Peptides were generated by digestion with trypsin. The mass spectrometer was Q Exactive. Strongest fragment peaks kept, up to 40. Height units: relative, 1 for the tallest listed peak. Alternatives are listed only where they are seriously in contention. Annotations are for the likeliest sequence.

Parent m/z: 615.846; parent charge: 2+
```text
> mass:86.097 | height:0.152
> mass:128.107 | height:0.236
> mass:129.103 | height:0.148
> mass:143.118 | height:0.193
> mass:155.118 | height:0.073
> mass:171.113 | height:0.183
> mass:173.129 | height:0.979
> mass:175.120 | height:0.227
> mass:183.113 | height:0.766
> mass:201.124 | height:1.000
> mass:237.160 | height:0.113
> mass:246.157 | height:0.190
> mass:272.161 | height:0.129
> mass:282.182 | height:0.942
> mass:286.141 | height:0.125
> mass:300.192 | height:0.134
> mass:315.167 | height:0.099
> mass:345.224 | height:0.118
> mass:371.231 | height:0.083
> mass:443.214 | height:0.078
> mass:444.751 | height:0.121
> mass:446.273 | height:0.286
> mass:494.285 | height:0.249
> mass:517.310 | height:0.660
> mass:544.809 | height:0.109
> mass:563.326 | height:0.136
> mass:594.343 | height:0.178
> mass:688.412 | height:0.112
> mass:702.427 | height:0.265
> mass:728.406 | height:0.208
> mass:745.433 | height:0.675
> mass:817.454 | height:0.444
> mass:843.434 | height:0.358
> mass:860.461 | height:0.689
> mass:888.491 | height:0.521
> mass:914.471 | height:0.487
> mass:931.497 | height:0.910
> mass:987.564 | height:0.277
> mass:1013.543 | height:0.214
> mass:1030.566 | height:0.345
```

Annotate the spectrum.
{"175.120": "y1 +R", "246.157": "y2 +A", "345.224": "y3 +V", "446.273": "y4 +T", "517.310": "y5 +A", "688.412": "y6 +K(carb)", "745.433": "y7 +G", "860.461": "y8 +D", "931.497": "y9 +A", "1030.566": "y10 +V", "201.124": "b2 +VT", "300.192": "b3 +V", "371.231": "b4 +A", "728.406": "y7-NH3", "843.434": "y8-NH3", "914.471": "y9-NH3", "1013.543": "y10-NH3", "183.113": "b2-H2O", "282.182": "b3-H2O", "173.129": "a2", "143.118": "internal-VA-CO", "171.113": "internal-VA", "272.161": "internal-TVA", "286.141": "internal-VAD"}

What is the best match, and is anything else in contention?
1. VTVADGK(carb)ATVAR, fairly high

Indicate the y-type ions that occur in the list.
y1, y2, y3, y4, y5, y6, y7, y8, y9 and y10.

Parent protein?
Electron transfer flavoprotein subunit beta (VL15_14630, A0A0J5X2M3, Burkholderia cepacia), residues 148 to 159 (not unique: other genes encoding it, 5).

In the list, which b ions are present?
b2, b3 and b4.

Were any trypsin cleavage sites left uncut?
None present.